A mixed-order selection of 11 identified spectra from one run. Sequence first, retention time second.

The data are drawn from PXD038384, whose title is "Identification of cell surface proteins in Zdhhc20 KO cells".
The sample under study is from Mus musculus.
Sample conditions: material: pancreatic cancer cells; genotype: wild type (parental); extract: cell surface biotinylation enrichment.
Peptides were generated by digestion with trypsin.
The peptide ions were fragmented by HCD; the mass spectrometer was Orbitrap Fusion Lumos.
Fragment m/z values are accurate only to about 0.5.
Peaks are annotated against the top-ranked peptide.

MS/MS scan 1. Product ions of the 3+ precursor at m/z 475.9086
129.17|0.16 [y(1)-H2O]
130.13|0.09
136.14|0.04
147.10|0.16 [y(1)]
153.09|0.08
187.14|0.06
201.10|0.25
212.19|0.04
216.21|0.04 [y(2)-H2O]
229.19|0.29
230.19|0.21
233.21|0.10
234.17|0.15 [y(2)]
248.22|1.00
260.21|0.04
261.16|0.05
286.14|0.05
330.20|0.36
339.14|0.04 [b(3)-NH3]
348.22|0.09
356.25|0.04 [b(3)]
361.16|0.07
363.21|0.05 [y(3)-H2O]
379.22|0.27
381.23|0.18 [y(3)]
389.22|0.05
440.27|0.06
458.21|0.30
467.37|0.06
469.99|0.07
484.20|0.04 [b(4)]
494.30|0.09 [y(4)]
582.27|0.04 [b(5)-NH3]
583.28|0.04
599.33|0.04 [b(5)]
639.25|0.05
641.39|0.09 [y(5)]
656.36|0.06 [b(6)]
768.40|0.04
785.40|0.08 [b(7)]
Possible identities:
1. QRAQDGEFIFSK (99%)
Recorded at 22.6 min

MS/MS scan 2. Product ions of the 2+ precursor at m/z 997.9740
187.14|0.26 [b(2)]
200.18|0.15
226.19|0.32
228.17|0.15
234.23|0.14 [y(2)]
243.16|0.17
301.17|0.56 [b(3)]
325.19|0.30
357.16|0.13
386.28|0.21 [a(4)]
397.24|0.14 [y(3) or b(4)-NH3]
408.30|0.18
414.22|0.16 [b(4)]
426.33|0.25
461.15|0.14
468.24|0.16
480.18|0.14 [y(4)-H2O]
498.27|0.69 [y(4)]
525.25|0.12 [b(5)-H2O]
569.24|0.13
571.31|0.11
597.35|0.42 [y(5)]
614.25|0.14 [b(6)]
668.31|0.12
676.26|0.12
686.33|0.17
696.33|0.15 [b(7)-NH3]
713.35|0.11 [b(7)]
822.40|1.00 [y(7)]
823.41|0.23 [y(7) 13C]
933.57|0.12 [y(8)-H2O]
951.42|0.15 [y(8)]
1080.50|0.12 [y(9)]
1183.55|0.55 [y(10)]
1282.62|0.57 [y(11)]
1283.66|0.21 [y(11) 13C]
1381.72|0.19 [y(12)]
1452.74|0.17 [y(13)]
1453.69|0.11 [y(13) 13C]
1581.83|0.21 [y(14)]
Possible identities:
1. GENLEAVVCEEPQVTYSK (99%)
Recorded at 30.0 min

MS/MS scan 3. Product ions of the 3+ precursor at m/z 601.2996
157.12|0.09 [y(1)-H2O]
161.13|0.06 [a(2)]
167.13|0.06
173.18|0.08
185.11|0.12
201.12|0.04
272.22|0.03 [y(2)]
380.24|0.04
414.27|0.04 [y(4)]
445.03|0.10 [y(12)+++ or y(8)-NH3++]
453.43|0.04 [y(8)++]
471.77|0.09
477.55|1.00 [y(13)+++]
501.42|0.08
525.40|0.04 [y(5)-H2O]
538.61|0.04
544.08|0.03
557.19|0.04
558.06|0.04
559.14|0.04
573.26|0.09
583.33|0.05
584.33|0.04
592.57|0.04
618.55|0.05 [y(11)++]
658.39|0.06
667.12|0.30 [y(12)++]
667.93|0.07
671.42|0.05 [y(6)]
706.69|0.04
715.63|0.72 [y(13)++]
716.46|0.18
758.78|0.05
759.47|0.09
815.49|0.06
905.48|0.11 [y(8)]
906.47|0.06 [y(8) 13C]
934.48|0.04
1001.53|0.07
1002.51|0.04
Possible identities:
1. TSPSPPTQTPHQEAAPR (99%)
Recorded at 10.5 min

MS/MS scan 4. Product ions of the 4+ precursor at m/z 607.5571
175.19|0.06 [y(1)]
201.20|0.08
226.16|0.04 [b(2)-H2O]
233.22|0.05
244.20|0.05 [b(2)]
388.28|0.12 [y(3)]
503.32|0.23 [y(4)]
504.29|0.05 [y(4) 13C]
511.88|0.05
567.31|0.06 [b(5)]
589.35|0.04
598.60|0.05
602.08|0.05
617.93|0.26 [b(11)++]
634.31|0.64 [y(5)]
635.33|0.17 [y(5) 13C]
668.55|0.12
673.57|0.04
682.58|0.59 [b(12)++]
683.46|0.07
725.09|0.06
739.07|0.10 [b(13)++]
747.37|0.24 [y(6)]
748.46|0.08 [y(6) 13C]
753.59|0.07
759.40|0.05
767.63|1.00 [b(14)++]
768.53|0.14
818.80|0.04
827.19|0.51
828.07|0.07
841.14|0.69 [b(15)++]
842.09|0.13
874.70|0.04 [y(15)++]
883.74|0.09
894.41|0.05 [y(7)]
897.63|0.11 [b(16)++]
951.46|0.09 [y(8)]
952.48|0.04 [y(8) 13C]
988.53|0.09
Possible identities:
1. RSPPELGERPDEIGFIMDNVR (99%)
Recorded at 32.8 min

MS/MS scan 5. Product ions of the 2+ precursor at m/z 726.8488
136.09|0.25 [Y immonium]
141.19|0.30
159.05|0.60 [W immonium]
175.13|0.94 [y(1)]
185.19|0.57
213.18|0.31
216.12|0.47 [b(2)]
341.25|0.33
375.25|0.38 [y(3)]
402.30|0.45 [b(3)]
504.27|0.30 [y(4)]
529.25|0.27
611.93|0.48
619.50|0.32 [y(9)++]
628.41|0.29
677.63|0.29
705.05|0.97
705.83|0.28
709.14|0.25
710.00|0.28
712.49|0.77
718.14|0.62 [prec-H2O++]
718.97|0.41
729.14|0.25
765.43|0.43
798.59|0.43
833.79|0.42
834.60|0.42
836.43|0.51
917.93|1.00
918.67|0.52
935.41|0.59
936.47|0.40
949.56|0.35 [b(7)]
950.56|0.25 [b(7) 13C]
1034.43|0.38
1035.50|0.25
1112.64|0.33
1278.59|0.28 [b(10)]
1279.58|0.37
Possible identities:
1. TNWVYREEAER (99%)
Recorded at 18.9 min

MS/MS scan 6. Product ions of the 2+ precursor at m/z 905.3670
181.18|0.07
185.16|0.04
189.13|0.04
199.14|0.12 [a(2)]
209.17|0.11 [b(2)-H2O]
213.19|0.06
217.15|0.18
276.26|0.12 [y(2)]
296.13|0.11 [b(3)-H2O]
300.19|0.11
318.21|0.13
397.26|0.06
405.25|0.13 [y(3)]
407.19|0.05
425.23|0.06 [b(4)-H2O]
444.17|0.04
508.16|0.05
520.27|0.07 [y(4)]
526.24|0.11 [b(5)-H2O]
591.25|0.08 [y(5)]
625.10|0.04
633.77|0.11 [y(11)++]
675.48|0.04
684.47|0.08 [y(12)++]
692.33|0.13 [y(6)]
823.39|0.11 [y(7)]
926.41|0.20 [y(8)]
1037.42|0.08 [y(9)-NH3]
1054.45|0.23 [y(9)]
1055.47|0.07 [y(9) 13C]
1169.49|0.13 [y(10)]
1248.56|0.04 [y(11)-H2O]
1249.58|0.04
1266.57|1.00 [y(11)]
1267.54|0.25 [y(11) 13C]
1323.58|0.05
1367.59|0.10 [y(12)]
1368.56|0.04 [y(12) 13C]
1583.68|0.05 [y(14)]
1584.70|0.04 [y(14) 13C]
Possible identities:
1. EPSETPDQCMTADETR (99%)
Recorded at 18.0 min

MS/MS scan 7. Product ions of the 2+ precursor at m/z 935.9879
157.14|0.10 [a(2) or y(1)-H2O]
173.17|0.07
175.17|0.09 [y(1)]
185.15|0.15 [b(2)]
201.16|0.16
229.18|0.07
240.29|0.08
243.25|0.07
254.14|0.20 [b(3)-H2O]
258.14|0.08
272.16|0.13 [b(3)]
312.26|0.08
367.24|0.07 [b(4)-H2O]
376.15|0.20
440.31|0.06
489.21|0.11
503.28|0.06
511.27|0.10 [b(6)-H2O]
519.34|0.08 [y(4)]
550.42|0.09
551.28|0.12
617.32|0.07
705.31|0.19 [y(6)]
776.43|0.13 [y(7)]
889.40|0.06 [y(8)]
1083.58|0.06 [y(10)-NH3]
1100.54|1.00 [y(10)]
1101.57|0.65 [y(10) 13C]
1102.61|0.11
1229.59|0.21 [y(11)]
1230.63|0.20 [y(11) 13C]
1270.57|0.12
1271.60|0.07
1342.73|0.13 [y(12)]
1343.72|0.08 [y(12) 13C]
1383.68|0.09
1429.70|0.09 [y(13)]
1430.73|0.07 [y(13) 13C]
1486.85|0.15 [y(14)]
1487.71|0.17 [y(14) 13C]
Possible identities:
1. ALSLGSLEPNLAGEMVNR (99%)
Recorded at 37.7 min

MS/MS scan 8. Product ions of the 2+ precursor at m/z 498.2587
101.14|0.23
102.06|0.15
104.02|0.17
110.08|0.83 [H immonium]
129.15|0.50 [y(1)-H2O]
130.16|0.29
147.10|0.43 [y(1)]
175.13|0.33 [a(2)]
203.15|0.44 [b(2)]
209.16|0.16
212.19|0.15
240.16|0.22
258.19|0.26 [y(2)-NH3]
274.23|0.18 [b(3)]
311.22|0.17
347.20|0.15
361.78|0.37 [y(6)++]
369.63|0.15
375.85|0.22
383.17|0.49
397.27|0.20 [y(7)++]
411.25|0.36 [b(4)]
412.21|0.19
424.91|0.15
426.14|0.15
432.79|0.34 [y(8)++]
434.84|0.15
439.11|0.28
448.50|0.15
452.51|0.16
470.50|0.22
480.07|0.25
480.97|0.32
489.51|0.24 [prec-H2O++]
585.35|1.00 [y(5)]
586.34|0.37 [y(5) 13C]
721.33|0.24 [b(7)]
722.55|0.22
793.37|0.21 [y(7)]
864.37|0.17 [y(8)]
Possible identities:
1. MAAHPNVQK (99%)
Recorded at 6.9 min

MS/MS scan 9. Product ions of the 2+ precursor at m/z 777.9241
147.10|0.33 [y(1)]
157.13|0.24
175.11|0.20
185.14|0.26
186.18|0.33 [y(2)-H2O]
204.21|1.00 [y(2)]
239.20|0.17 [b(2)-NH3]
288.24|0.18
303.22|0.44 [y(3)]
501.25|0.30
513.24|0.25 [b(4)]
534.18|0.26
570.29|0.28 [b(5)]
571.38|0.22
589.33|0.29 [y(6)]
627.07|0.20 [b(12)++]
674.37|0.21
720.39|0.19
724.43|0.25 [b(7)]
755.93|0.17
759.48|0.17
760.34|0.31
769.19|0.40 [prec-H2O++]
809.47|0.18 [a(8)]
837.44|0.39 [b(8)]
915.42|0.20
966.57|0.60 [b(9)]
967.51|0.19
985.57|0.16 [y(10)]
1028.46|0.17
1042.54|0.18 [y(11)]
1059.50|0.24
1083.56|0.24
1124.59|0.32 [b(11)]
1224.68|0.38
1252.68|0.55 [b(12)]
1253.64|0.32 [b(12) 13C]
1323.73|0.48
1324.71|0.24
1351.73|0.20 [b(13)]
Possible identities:
1. VRAWGPGLETGQVGK (99%)
Recorded at 21.5 min

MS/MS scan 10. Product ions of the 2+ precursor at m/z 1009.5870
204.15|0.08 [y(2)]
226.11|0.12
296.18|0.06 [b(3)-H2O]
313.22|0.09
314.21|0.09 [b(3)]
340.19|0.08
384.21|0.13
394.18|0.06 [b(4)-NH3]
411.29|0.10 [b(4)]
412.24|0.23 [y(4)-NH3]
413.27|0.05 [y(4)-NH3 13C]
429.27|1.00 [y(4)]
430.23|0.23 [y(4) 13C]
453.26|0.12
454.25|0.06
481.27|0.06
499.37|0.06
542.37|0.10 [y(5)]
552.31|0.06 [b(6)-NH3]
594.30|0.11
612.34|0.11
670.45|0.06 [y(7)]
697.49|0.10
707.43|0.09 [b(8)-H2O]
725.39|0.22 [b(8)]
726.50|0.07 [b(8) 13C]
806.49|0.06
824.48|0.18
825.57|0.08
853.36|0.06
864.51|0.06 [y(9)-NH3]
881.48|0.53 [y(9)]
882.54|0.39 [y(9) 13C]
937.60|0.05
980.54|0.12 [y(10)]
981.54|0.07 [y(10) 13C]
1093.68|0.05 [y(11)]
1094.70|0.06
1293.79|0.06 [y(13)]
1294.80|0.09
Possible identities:
1. LSLPGTGVSLLVPNGAIPQGK (99%)
Recorded at 39.7 min

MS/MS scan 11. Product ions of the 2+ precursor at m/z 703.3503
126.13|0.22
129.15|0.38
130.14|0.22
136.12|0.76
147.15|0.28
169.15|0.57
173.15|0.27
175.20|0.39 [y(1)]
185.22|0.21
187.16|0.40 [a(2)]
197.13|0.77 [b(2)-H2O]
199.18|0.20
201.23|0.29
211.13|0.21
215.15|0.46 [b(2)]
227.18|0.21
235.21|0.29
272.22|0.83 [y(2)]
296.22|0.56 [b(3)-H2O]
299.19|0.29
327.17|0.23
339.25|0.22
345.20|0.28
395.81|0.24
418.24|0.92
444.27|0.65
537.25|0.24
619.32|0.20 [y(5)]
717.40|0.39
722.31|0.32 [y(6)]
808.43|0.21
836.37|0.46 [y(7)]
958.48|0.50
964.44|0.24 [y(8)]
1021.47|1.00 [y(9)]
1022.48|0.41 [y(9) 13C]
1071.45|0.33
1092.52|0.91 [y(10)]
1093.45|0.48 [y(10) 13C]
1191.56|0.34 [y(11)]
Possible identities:
1. ITVAGQNCAFEPR (99%)
Recorded at 25.2 min